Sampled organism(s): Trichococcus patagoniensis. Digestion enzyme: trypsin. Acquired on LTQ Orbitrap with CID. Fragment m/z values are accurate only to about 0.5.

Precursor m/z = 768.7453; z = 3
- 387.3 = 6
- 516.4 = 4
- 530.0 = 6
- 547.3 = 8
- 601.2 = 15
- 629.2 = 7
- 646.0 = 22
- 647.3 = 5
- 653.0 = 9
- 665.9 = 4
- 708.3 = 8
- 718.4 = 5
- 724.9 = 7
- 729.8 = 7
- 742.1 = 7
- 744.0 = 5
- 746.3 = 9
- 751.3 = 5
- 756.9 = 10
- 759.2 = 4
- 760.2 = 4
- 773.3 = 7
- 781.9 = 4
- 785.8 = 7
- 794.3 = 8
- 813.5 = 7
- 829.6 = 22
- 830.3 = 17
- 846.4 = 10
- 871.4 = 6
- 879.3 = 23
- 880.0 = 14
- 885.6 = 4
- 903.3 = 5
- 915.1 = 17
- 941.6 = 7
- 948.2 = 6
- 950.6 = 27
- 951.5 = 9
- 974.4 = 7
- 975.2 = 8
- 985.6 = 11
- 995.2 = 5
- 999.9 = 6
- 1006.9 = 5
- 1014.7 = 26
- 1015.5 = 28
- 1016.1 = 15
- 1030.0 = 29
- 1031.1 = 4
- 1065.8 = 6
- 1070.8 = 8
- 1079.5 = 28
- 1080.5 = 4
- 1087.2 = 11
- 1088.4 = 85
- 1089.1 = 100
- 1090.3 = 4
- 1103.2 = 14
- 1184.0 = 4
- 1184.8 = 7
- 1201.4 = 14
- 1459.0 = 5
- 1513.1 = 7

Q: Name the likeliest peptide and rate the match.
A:
  KFEAAVAEGAENSEELLKAAVK, secure

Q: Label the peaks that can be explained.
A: 629.2 [y(6)]; 742.1 [y(7)]; 871.4 [y(8)]; 1087.2 [y(10)]; 1201.4 [y(11)]; 601.2 [y(11)^2]; 665.9 [y(12)^2]; 729.8 [y(14)^2]; 794.3 [y(15)^2]; 879.3 [y(17)^2]; 915.1 [y(18)^2]; 950.6 [y(19)^2]; 1015.5 [y(20)^2]; 1088.4 [y(21)^2]; 646.0 [b(6)]; 846.4 [b(8)]; 903.3 [b(9)]; 974.4 [b(10)]; 1103.2 [b(11)]; 653.0 [b(13)^2]; 781.9 [b(15)^2]; 1030.0 [b(20)^2]; 708.3 [b(14)-H2O^2]; 985.6 [b(19)-H2O^2 or b(19)-NH3^2]; 1070.8 [b(21)-NH3^2 or b(21)-H2O^2]; 1079.5 [b(21)^2 or y(21)-H2O^2]